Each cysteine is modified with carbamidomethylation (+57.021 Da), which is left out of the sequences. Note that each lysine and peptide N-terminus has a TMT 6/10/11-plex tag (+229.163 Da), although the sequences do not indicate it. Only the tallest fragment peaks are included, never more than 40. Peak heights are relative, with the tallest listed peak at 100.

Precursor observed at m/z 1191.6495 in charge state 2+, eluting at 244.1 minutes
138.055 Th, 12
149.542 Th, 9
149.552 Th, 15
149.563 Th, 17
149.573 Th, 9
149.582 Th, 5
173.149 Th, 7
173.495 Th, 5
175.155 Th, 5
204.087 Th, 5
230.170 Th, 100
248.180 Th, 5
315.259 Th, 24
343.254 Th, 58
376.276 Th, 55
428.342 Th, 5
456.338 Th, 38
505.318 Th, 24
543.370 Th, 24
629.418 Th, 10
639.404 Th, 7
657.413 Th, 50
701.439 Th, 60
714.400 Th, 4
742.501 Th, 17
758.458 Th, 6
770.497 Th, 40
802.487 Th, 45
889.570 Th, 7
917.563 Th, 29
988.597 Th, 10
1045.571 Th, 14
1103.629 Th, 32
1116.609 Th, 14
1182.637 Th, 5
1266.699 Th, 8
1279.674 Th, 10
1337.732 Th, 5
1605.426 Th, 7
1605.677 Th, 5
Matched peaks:
230.170	intact tag
315.259	a_1
343.254	b_1
376.276	y_1
428.342	a_2
456.338	b_2
505.318	y_2
543.370	b_3
629.418	a_4
639.404	b_4-H2O
657.413	b_4
701.439	y_4
742.501	a_5
770.497	b_5
802.487	y_5
889.570	a_6
917.563	b_6
988.597	b_7
1045.571	y_8
1103.629	b_8
1116.609	y_9
1182.637	precursor-H2O 2+
1266.699	b_9
1279.674	y_10
1337.732	b_10
Proposed sequence: LLSNLFAN(deam)YAGADTPVEK
Match probability: 99%
Could also be: none found
Molecular formula: C103[13C]8H174N22[15N]2O33
Theoretical neutral mass: 2381.2884 Da
Bond coverage: 14 of 17
Neutral mass: 2381.284 Da
Order not fixed by the main ion series: G11-D13, P15-V16

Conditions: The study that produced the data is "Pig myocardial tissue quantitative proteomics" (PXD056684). This sample is of Sus scrofa domesticus origin. Recorded for this sample: strain: Large White; material: myocardial tissue. Proteins were digested with trypsin. Acquisition: HCD on Orbitrap Fusion.